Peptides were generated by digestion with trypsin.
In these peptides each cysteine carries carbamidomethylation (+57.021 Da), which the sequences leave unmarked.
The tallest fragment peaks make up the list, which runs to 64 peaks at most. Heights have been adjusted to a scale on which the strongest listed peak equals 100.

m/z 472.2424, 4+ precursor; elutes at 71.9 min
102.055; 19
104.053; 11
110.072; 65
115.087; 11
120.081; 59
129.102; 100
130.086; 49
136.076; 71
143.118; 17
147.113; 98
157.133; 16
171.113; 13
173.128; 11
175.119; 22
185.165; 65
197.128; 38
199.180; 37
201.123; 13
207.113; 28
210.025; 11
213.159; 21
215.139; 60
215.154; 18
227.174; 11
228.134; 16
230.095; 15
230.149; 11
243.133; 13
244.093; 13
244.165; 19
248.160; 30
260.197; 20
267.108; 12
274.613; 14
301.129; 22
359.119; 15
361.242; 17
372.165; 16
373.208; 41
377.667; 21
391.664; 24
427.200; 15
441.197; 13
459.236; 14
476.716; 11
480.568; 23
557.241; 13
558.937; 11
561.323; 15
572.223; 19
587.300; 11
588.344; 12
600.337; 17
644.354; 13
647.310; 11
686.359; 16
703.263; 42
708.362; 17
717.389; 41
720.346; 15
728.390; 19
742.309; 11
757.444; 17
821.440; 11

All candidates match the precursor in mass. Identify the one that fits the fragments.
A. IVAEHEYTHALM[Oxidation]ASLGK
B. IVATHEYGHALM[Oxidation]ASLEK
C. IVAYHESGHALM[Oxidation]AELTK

C, sequence IVAYHESGHALM[Oxidation]AELTK. Ion types: b and y; matched: 2 for A, 2 for B and 10 for C.

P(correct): 99%
Peak assignments: 129.102 [y1-H2O], 147.113 [y1], 136.076 [imm Y], 185.165 [a2], 110.072 [imm H], 130.086 [y1-NH3], 248.160 [y2], 480.568 [y13^3], 213.159 [b2], 102.055 [imm E], 757.444 [y7-CH4SO], 361.242 [y3], 708.362 [y6], 372.165 [AYH internal], 720.346 [y13^2], 561.323 [y5], 104.053 [imm M], 587.300 [y11^2], 821.440 [y7], 230.149 [y2-H2O]